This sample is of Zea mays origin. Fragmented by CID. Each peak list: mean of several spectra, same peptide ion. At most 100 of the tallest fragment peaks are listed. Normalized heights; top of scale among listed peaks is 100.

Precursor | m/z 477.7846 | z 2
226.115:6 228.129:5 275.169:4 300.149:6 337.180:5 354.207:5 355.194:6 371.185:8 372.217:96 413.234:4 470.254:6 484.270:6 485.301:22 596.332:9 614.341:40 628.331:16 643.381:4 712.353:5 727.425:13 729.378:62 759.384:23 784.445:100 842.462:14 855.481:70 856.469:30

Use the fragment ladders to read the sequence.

Neutral mass 953.555 Da (precursor m/z 477.7846, 2+).

y series, read from the C-terminus, beginning at water plus a proton (19.018):
y2 275.169: +256.151 = a gap that fits K + Q (order open)
y3 372.217: +97.048 = P
y4 485.301: +113.084 = L/I
y5 614.341: +129.040 = E
y6 727.425: +113.084 = L/I
y7 784.445: +57.020 = G
y8 855.481: +71.036 = A
From the last y ion to the whole peptide (MH+): 99.08 = V

Starting from a proton (1.007), the b series reads from the N-terminus:
b? 228.129: +227.122 = a gap that fits A + R, or L/I + N, or Q + V (order open)
b? 470.254: +242.125 = a gap that fits E + L/I, or K + N (order open)

These singly charged ions give only part of the sequence: VAGLELP[256.151]. I and L are not distinguished.

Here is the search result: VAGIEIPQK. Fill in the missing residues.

QK accounts for the 256.151 gap (calc. 256.154).
The peptide's calculated mass is 953.555 Da.

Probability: 0.99
Identified fragments:
275.169 y2 +QK
372.217 y3 +P
485.301 y4 +I
614.341 y5 +E
727.425 y6 +I
784.445 y7 +G
855.481 y8 +A
228.129 b3 +VAG
470.254 b5 +IE
354.207 y3-H2O
355.194 y3-NH3
596.332 y5-H2O
226.115 int(PQ)
300.149 int(GIE)
371.185 int(AGIE)
413.234 int(GIEI)